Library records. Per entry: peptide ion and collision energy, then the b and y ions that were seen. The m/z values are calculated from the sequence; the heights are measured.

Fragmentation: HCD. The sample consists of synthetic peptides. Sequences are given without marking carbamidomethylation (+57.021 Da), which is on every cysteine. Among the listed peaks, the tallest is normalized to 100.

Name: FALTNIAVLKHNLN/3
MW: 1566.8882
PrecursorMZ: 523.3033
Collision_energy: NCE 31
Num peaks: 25
133.0608 13 y1
219.1128 77 b2
246.1448 4 y2
332.1969 5 b3
360.1878 3 y3
369.7165 3 y6^2
419.2507 2 y7^2
433.2445 2 b4
454.7693 8 y8^2
497.2467 18 y4
511.3113 8 y9^2
547.2875 6 b5
568.3328 25 y10^2
618.8566 64 y11^2
625.3416 19 y5
660.3715 6 b6
661.8826 4 b12^2
675.3986 100 y12^2
710.9172 49 y13^2
731.4086 2 b7
738.4257 28 y6
837.4941 25 y7
908.5312 41 y8
1021.6153 5 y9
1135.6582 4 y10

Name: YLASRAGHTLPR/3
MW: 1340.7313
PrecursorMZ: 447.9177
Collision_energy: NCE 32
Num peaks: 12
175.1190 4 y1
272.1717 4 y2
277.1547 3 b2
385.2558 2 y3
454.2647 1 y8^2
486.3035 5 y4
497.7807 7 y9^2
533.2993 100 y10^2
535.7907 3 b10^2
589.8412 43 y11^2
680.3839 2 y6
751.4210 2 y7

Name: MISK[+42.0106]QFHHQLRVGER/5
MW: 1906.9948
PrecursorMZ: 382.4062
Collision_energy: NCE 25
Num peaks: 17
175.1190 4 y1
245.1318 5 b2
332.1895 9 y8^3
361.1830 3 y3
365.2219 6 y6^2
377.8759 16 y9^3
426.8987 19 y10^3
429.2512 16 y7^2
460.2514 2 y4
469.5848 11 y11^3
497.7807 39 y8^2
502.2694 3 b4
526.2867 32 y12^3
555.2974 100 y13^3
566.3101 15 y9^2
639.8444 12 y10^2
703.8737 12 y11^2

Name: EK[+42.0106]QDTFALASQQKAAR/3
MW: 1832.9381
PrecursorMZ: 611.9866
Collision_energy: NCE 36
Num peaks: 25
175.1190 10 y1
246.1561 7 y2
287.1770 1 y5^2
300.1554 13 b2
317.1932 15 y3
394.7223 15 y7^2
430.2408 21 y8^2
445.2881 13 y4
486.7829 24 y9^2
522.3015 23 y10^2
573.3467 21 y5
595.8356 16 y11^2
644.2886 2 b5
646.3595 11 y12^2
701.4053 19 y6
703.8730 15 y13^2
759.3834 15 b13^2
767.9023 8 y14^2
788.4373 72 y7
859.4744 100 y8
862.3941 4 b7
972.5585 51 y9
1043.5956 36 y10
1190.6641 11 y11
1291.7117 6 y12

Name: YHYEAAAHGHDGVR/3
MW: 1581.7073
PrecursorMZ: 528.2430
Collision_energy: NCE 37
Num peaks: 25
175.1190 18 y1
292.1510 7 y5^2
301.1295 100 b2
320.6617 14 y6^2
331.2088 59 y3
389.1912 36 y7^2
424.7097 11 y8^2
446.2358 18 y4
460.2283 12 y9^2
464.1928 13 b3
495.7468 20 y10^2
560.2681 14 y11^2
583.2947 25 y5
593.2354 4 b4
640.3162 77 y6
641.7998 30 y12^2
664.2725 4 b5
710.3293 2 y13^2
735.3097 7 b6
777.3751 33 y7
806.3468 6 b7
848.4122 19 y8
919.4493 10 y9
990.4864 14 y10
1119.5291 4 y11

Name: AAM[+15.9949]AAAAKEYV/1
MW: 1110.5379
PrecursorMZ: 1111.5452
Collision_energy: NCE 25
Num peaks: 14
290.1169 8 b3
361.1540 13 b4
432.1911 30 b5
503.2282 59 b6
538.2871 42 y4
574.2654 67 b7
609.3243 35 y5
680.3614 21 y6
702.3604 18 b8
751.3985 9 y7
822.4356 6 y8
831.4029 100 b9
969.4710 5 y9
994.4662 67 b10

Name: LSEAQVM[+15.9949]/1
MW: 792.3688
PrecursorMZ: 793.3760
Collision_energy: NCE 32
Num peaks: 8
166.0532 71 y1
201.1234 36 b2
265.1216 100 y2
330.1660 25 b3
393.1802 23 y3
401.2031 45 b4
529.2617 50 b5
628.3301 15 b6

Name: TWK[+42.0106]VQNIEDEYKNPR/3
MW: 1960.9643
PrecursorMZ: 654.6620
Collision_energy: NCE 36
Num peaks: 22
175.1190 16 y1
272.1717 57 y2
288.1343 37 b2
386.2146 44 y3
458.2398 40 b3
461.2249 10 y7^2
514.3096 28 y4
525.7462 8 y8^2
557.3082 7 b4
582.2882 7 y9^2
639.3097 14 y10^2
677.3729 44 y5
703.3389 8 y11^2
752.8732 10 y12^2
806.4155 57 y6
837.9259 6 y13^2
921.4424 65 y7
1050.4851 100 y8
1163.5691 33 y9
1277.6121 42 y10
1405.6707 18 y11
1504.7390 3 y12

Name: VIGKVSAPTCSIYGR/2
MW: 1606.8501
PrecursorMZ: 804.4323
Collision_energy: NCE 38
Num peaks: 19
175.1190 15 y1
213.1598 15 b2
232.1404 4 y2
270.1812 4 b3
395.2037 8 y3
398.2762 9 b4
477.2291 6 y8^2
497.3446 16 b5
508.2878 4 y4
584.3766 3 b6
595.3198 5 y5
669.8453 3 y12^2
755.3505 4 y6
856.3982 7 y7
953.4509 84 y8
1024.4880 29 y9
1111.5200 100 y10
1210.5885 57 y11
1395.7050 18 y13

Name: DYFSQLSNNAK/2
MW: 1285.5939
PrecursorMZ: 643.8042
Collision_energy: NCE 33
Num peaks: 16
147.1128 22 y1
218.1499 17 y2
279.0975 100 b2
332.1928 18 y3
387.7089 2 y7^2
426.1660 20 b3
431.2249 3 y8^2
446.2358 22 y4
504.7591 2 y9^2
513.1980 6 b4
533.2678 83 y5
646.3519 74 y6
754.3406 3 b6
774.4105 27 y7
861.4424 90 y8
1008.5109 37 y9